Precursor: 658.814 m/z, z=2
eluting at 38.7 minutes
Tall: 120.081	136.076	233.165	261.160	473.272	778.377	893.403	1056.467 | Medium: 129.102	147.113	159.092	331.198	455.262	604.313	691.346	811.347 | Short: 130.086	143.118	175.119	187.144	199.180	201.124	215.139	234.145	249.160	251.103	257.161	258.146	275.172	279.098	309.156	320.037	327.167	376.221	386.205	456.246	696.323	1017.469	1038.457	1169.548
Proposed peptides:
1) FLYDSSMPTQK - 99%
Elemental formula: C59H89N13O19S; Intensity explained: 84%; Backbone bonds with an ion: 10 of 10; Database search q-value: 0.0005; Residues whose order the peaks leave open: none
Interpreted peaks: Imm-F = 120.081, y(1)-H2O = 129.102, y(1)-NH3 = 130.086, Imm-Y = 136.076, y(1) = 147.113, a(2) = 233.165, int YD-CO = 251.103, y(2)-H2O = 257.161, y(2)-NH3 = 258.146, b(2) = 261.160, y(2) = 275.172, int YD = 279.098, int PTQ-H2O = 309.156, int PTQ = 327.167, y(3) = 376.221, y(4)-H2O = 455.262, y(4)-NH3 = 456.246, y(4) = 473.272, y(5) = 604.313, y(6) = 691.346, y(7) = 778.377, y(8) = 893.403, y(9)-H2O = 1038.457, y(9) = 1056.467, y(10) = 1169.548

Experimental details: The digesting enzyme was trypsin. For these measurements the instrument was Orbitrap Fusion Lumos.